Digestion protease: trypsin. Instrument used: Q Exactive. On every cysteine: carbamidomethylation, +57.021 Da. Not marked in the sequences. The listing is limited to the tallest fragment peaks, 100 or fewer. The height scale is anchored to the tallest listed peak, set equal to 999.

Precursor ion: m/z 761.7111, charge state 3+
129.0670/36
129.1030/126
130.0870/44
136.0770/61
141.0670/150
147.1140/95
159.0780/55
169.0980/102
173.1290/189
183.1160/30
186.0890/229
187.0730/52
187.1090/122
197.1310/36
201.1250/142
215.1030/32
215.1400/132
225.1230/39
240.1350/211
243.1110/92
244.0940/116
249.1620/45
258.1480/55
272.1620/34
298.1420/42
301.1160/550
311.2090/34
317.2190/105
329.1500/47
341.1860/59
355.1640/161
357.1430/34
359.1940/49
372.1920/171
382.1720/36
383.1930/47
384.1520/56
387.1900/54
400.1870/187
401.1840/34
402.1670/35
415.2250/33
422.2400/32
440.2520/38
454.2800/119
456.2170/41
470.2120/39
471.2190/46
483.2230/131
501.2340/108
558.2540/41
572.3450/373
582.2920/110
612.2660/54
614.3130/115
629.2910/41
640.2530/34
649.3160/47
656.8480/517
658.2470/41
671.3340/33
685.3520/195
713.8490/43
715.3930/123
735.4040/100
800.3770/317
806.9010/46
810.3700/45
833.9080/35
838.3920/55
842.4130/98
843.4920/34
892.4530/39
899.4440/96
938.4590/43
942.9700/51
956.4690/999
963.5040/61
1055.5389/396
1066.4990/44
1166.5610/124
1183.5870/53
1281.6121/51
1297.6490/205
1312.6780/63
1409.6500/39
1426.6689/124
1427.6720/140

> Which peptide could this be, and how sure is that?
GGADVTVASVENQVGVDACHGIK
Reliability: secure
Other candidates: none close

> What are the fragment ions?
147.1140 is y1 | 317.2190 is y3 | 454.2800 is y4 | 614.3130 is y5 | 685.3520 is y6 | 800.3770 is y7 | 899.4440 is y8 | 956.4690 is y9 | 1055.5389 is y10 | 1183.5870 is y11 | 1297.6490 is y12 | 649.3160 is y12^2+ | 1426.6689 is y13 | 713.8490 is y13^2+ | 806.9010 is y15^2+ | 842.4130 is y16^2+ | 186.0890 is b3 | 301.1160 is b4 | 400.1870 is b5 | 501.2340 is b6 | 671.3340 is b8 | 129.1030 is y1-18 | 130.0870 is y1-17 | 938.4590 is y9-18 | 1166.5610 is y11-17 | 1409.6500 is y13-17 | 833.9080 is y16-17^2+ | 382.1720 is b5-18 | 483.2230 is b6-18 | 582.2920 is b7-18 | 372.1920 is a5 | 129.0670 is int(GA) | 141.0670 is int(AS-18) | 159.0780 is int(AS) | 169.0980 is int(SV-18) | 173.1290 is int(VT-28) | 183.1160 is int(VT-18) | 187.0730 is int(AD) | 187.1090 is int(SV) | 201.1250 is int(VT) | 215.1030 is int(DV) | 240.1350 is int(VAS-18) | 243.1110 is int(NQ) | 244.0940 is int(EN) | 258.1480 is int(VAS) | 272.1620 is int(TVA) | 359.1940 is int(TVAS) | 387.1900 is int(ADVT) | 415.2250 is int(DVTV) | 1427.6720 is y13 iso1

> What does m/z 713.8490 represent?
Ion y13^2+ is the peak at m/z 713.8490: the last 13 residues (ENQVGVDACHGIK), charge 2+.

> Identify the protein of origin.
Protein DJ-1 homolog B (DJ1B, Q9MAH3), residues 78 to 100; the same sequence is also encoded elsewhere (other genes: 2).